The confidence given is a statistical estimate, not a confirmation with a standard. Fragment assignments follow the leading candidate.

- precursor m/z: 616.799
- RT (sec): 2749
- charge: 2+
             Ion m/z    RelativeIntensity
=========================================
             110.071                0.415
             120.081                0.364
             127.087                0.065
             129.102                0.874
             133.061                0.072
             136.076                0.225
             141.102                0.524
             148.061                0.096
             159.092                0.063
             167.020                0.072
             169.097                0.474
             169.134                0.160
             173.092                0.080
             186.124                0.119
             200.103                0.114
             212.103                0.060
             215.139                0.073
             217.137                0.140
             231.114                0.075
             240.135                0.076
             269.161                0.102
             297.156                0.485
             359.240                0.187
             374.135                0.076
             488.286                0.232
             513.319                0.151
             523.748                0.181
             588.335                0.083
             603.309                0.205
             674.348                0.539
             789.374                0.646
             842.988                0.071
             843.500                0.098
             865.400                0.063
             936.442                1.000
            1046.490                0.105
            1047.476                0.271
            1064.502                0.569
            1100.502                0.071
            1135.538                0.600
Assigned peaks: 359.240 y3; 488.286 y4; 603.309 y5; 674.348 y6; 789.374 y7; 936.442 y8; 1064.502 y9; 1135.538 y10; 169.097 b2; 297.156 b3; 1046.490 y9-H2O; 1047.476 y9-NH3; 523.748 y9-H2O(2+); 141.102 a2; 269.161 a3; 200.103 AQ internal; 120.081 imm F
Plausible peptides:
1) PAQFDADELRA - 99%
Formula: C53H81N15O19 | Theoretical neutral mass: 1231.5833 Da | Intensity explained: 67% | Bond coverage: 8 of 10 | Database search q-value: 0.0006 | Protein match: Annexin A1 (ANXA1, P04083) | Organism: Homo sapiens | Order taken from the database: L9-A11

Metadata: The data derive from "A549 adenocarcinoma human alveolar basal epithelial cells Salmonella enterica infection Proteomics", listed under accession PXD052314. The study covers Escherichia coli and Homo sapiens. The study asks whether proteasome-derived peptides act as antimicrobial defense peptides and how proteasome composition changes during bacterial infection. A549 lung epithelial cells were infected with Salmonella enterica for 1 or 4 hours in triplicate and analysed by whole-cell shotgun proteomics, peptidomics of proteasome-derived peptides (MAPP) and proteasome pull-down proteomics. The sample: strain: A549; material: cells. Protease treatment was omitted before the peptides were measured. Setup: Orbitrap Exploris 480, HCD.